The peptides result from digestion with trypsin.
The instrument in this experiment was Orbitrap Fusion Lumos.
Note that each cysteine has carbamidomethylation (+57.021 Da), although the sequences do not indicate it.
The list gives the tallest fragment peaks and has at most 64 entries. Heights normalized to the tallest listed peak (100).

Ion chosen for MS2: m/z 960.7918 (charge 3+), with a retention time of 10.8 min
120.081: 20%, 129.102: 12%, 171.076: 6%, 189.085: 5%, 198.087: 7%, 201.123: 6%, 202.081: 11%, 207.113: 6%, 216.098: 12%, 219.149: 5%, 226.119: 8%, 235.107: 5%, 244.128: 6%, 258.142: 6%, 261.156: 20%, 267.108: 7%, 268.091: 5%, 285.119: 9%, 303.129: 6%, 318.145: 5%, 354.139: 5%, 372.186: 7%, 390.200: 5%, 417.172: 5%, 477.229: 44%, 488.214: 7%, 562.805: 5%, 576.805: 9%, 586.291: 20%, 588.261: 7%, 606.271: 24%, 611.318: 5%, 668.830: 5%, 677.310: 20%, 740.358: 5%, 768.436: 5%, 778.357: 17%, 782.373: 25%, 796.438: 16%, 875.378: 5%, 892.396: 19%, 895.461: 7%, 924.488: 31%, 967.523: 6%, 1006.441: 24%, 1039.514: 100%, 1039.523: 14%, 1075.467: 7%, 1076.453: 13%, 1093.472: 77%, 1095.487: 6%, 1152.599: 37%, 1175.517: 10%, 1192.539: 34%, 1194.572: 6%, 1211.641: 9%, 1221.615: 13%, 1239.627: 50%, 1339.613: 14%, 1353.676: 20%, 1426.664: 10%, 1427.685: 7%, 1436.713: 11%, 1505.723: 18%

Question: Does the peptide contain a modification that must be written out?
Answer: No, nothing to report.

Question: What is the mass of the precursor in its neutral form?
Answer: First m/z − 1.00728, then × 3: 2879.354 Da.

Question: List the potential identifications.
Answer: SGIGDRPLQDLSNTSFVSNNTAESENK [almost certain, 99%]

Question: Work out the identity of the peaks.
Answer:
120.081: Imm-F
129.102: y1-H2O
171.076: int TS-H2O
189.085: int TS
198.087: int NT-H2O
201.123: int LS
202.081: int SN
207.113: int SF-CO
216.098: int NT
235.107: int SF
244.128: y2-NH3
258.142: b3
261.156: y2
285.119: int SNT-H2O
303.129: int SNT
372.186: y3-H2O
390.200: y3
417.172: int SNNT
477.229: y4
576.805: b11²⁺
586.291: b6
588.261: y5-H2O
606.271: y5
611.318: b12-H2O²⁺
668.830: b13-NH3²⁺
677.310: y6
768.436: a8
778.357: y7
796.438: b8
875.378: y8-NH3
892.396: y8
924.488: b9
1006.441: y9
1039.514: b10
1075.467: y10-H2O
1076.453: y10-NH3
1093.472: y10
1152.599: b11
1175.517: y11-NH3
1192.539: y11
1211.641: a12
1221.615: b12-H2O
1239.627: b12
1339.613: y12
1353.676: b13
1436.713: b14-H2O

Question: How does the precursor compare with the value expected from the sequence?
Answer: Error in ppm: +0.1 (calculated m/z 960.7917).

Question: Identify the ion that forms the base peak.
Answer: The peak at m/z 1039.514 is the ion b10, which here means the first 10 residues (SGIGDRPLQD), charge 1+.

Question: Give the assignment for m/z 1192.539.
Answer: What appears at m/z 1192.539 is y11, namely the last 11 residues (VSNNTAESENK), charge 1+.

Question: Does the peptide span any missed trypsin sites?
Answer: No missed sites.